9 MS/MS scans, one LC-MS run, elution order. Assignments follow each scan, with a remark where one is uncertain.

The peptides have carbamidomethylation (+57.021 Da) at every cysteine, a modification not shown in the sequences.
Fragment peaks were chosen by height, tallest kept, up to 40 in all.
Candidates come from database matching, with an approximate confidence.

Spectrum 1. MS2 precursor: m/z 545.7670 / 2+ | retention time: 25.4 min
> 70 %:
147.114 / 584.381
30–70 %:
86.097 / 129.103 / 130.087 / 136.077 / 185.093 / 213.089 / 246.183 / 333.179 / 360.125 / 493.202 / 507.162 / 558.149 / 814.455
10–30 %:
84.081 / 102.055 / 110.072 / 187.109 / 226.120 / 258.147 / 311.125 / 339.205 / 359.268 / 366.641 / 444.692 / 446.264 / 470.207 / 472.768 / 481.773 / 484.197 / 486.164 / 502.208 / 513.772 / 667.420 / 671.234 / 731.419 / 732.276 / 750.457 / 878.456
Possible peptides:
  (ac)-ADMM(ox)PQLVK, probability 0.90
Mods: acetylation on the N-terminus and oxidation on M4; Monoisotopic mass: 1089.5199 Da; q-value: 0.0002
Annotation: K-NH3 immonium = 84.08, L/I immonium = 86.10, y(1)-H2O = 129.10, y(1)-NH3 = 130.09, y(1) = 147.11, y(2) = 246.18, internal-PQL = 339.21, y(3) = 359.27, b(3) = 360.13, b(4) = 507.16, precursor-CH4SO++ = 513.77, y(5) = 584.38, y(6)-CH4SO = 667.42, y(6) = 731.42, b(6) = 732.28

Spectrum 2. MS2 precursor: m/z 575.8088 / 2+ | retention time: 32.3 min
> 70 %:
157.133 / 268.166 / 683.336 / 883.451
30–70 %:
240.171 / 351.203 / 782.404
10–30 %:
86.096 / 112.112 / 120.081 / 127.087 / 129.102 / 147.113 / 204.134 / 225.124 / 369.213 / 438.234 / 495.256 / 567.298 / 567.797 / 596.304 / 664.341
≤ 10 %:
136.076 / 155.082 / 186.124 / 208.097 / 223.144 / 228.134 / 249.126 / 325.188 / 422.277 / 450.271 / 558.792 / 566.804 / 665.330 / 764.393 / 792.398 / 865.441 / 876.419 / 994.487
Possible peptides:
  (+26)-LQTVSTGSFGK, probability 0.90
Mods: an acetaldehyde adduct on the N-terminus; Monoisotopic mass: 1149.6030 Da; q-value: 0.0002
Annotation: L/I immonium = 86.10, a(1) = 112.11, F immonium = 120.08, y(1)-H2O = 129.10, y(1) = 147.11, y(2)-H2O = 186.12, y(2) = 204.13, a(2) = 240.17, b(2) = 268.17, y(3) = 351.20, b(3) = 369.21, y(4) = 438.23, b(4)-H2O = 450.27, y(5) = 495.26, precursor-H2O++ = 566.80, precursor-NH3++ = 567.30, precursor-NH3++ M+1 = 567.80, y(6) = 596.30, y(7)-H2O = 665.33, y(7) = 683.34, y(8)-H2O = 764.39, y(8) = 782.40, y(9)-H2O = 865.44, y(9) = 883.45, y(10)-NH3 = 994.49

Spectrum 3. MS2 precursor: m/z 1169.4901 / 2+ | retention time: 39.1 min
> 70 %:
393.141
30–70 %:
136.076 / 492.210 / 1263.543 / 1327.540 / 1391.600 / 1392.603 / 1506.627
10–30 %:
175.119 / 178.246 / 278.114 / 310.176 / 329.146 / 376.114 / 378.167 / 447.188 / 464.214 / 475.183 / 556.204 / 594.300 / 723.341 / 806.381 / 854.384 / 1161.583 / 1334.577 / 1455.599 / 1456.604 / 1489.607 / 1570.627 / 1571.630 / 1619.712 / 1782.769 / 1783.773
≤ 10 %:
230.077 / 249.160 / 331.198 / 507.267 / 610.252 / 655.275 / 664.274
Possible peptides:
  YNDVYIN(deam)GAPM(ox)NDMESGQFR, probability 0.95
Mods: deamidation on N7 and oxidation on M11; Monoisotopic mass: 2336.9678 Da; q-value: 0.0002
Annotation: Y immonium = 136.08, y(1) = 175.12, internal-ND = 230.08, b(2) = 278.11, internal-NDV = 329.15, b(3)-NH3 = 376.11, internal-DVY = 378.17, b(3) = 393.14, a(4) = 464.21, b(4)-NH3 = 475.18, b(4) = 492.21, y(4) = 507.27, y(5) = 594.30, b(5) = 655.28, y(11)++ = 664.27, y(6) = 723.34, y(7) = 854.38, y(11)-CH4SO = 1263.54, y(11) = 1327.54, y(12)-CH4SO = 1334.58, y(13)-CH4SO = 1391.60, y(13)-CH4SO M+1 = 1392.60, y(13) = 1455.60, y(13) M+1 = 1456.60, y(14)-CH4SO = 1506.63, y(14) = 1570.63, y(14) M+1 = 1571.63, y(15)-CH4SO = 1619.71, y(16)-CH4SO = 1782.77, y(16)-CH4SO M+1 = 1783.77

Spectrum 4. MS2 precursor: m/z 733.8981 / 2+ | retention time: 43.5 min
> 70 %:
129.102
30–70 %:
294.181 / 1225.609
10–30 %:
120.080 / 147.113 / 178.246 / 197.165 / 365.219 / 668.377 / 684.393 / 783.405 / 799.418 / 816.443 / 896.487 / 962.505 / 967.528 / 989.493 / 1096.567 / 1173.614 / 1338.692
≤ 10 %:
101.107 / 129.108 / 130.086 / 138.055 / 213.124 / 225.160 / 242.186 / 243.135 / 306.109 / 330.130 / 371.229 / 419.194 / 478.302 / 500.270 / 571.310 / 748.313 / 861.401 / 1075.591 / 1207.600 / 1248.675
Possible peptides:
  KIEEALDW(kyn)IAFK, probability 0.90
Mods: oxidation to kynurenine on W8; Monoisotopic mass: 1465.7817 Da; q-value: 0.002; Protein: Membrane protein insertase YidC (yidC, A0A2D3L8E2)
Annotation: a(1) = 101.11, F immonium = 120.08, y(1)-H2O = 129.10, y(1)-NH3 = 130.09, y(1) = 147.11, b(2)-NH3 = 225.16, b(2) = 242.19, internal-IE = 243.14, y(2) = 294.18, internal-DW(kyn) = 306.11, internal-EEA = 330.13, y(3) = 365.22, b(3) = 371.23, internal-LDW(kyn) = 419.19, y(4) = 478.30, b(4) = 500.27, b(5) = 571.31, y(5) = 668.38, b(6) = 684.39, y(6) = 783.41, b(7) = 799.42, y(7) = 896.49, y(8) = 967.53, b(8) = 989.49, y(9) = 1096.57, b(10) = 1173.61, y(10)-H2O = 1207.60, y(10) = 1225.61, y(11) = 1338.69

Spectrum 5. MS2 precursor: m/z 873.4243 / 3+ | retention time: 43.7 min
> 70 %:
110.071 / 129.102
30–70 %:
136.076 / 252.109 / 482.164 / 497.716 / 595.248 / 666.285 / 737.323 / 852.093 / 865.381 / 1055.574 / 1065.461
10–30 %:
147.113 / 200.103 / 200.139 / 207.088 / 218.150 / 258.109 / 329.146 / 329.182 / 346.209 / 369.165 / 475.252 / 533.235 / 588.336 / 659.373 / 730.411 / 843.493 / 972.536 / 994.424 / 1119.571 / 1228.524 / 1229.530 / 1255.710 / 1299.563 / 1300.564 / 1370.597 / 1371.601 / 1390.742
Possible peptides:
  HNDEIAAQ(deam)EAYAAKMELAALEQAK with an M+2 precursor, probability 0.75
  HNDEIAAQEAYAAKMELAALEQAK with an M+3 precursor, probability 0.10
The extra dalton could be deamidation or an isotope peak.
Annotation, assuming the first: H immonium = 110.07, y(1)-H2O = 129.10, Y immonium = 136.08, y(1) = 147.11, y(2)-H2O = 200.14, y(2) = 218.15, b(2) = 252.11, internal-EQA = 329.15, y(3)-NH3 = 329.18, y(3) = 346.21, y(4) = 475.25, y(5) = 588.34, y(6) = 659.37, y(7) = 730.41, y(8) = 843.49, y(9) = 972.54

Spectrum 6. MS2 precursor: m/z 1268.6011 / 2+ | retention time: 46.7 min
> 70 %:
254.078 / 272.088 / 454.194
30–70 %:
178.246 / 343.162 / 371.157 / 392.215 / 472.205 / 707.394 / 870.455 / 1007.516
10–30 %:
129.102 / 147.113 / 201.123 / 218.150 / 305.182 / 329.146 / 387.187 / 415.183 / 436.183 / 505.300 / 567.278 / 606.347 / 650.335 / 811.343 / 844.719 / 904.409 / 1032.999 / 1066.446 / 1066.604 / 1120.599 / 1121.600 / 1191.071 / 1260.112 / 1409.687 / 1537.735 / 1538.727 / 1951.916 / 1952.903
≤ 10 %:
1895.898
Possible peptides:
  (ac)-NDVTLGDEIECQIHYTTISSAK, probability 0.85
Mods: acetylation on the N-terminus; Monoisotopic mass: 2535.1799 Da; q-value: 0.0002
Annotation: y(1)-H2O = 129.10, y(1) = 147.11, y(2)-NH3 = 201.12, y(2) = 218.15, b(2)-H2O = 254.08, b(2) = 272.09, y(3) = 305.18, a(3) = 343.16, b(3) = 371.16, internal-TLGD = 387.19, y(4) = 392.22, internal-LGDE = 415.18, b(4)-H2O = 454.19, b(4) = 472.21, y(5) = 505.30, b(5)-H2O = 567.28, y(6) = 606.35, y(7) = 707.39, y(8) = 870.46, y(9) = 1007.52, y(18)++ = 1033.00, y(10) = 1120.60, y(10) M+1 = 1121.60, y(13) = 1537.74, y(13) M+1 = 1538.73, y(17) = 1951.92

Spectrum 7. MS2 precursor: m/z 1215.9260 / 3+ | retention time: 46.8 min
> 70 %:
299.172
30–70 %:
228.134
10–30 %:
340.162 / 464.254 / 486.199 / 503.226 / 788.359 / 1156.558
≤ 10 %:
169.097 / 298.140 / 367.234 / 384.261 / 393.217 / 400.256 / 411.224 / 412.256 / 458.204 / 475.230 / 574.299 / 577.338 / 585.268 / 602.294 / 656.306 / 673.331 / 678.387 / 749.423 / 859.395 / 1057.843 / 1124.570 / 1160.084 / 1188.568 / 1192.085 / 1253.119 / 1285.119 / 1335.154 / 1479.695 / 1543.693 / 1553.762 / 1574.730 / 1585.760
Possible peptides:
  INALPAGNYVADAPAEIIVDMSHM(diox)QNEATLAM(ox)VK, probability 0.20
  INALPAGNYVADAPAEIIVDM(diox)SHMQNEATLAM(ox)VK, probability 0.15
Positional isomers that this scan does not fully resolve.
Annotation, assuming the first: internal-PA = 169.10, b(2) = 228.13, internal-PAE = 298.14, b(3) = 299.17, internal-PAGN = 340.16, a(4) = 384.26, y(3) = 393.22, y(4)-CH4SO = 400.26, internal-PAEI = 411.22, b(4) = 412.26, y(4) = 464.25, internal-PAGNY = 503.23, y(5) = 577.34, internal-PAGNYV = 602.29, y(6) = 678.39, y(7) = 749.42, y(21)++ = 1188.57, y(14)-CH4SO = 1574.73

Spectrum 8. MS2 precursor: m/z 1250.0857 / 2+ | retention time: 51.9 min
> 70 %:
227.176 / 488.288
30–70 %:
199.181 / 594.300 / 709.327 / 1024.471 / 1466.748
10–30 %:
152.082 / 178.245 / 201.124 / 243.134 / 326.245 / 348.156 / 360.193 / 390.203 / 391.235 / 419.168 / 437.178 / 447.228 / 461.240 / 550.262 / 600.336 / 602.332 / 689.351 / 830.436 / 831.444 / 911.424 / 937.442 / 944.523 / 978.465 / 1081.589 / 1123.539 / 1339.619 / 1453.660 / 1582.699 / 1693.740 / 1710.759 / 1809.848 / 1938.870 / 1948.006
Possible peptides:
  LEFAVEVQENSEVSLDDFSANR with an M+1 precursor, probability 0.99
Mods: none; Monoisotopic mass: 2497.1609 Da; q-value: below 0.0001
Annotation: internal-SL = 201.12, b(2) = 243.13, internal-EFA = 348.16, b(3) = 390.20, y(4) = 447.23, b(4) = 461.24, y(5) = 594.30, b(6) = 689.35, y(6) = 709.33, y(8) = 937.44, y(9) = 1024.47, y(10) = 1123.54, y(12) = 1339.62, y(13) = 1453.66, y(14) = 1582.70, y(15)-NH3 = 1693.74, y(15) = 1710.76, y(17) = 1938.87

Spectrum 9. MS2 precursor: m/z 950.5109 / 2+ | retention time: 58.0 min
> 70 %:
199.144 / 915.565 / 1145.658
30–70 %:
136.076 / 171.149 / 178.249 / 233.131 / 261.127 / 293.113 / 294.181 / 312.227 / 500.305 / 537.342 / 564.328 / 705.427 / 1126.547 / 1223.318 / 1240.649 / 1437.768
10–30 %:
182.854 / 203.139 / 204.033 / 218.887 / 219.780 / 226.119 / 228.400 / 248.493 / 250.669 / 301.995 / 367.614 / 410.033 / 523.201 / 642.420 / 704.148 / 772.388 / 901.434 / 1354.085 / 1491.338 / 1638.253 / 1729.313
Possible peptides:
  VVIGPAPAPITEYELM(ox)IA, probability 0.90
Mods: oxidation on M16; Monoisotopic mass: 1899.0063 Da; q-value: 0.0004
Annotation: Y immonium = 136.08, a(2) = 171.15, b(2) = 199.14, y(2) = 203.14, internal-GPA = 226.12, b(3) = 312.23, internal-TEYE = 523.20, b(6) = 537.34, b(8) = 705.43, b(10) = 915.57, b(12) = 1145.66, b(14) = 1437.77

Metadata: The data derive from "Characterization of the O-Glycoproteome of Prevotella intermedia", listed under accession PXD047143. This one is from Prevotella intermedia ATCC 25611 = DSM 20706. Recorded for this sample: strain: ATCC 25611. Digestion: trypsin. Measured on Orbitrap Fusion Lumos.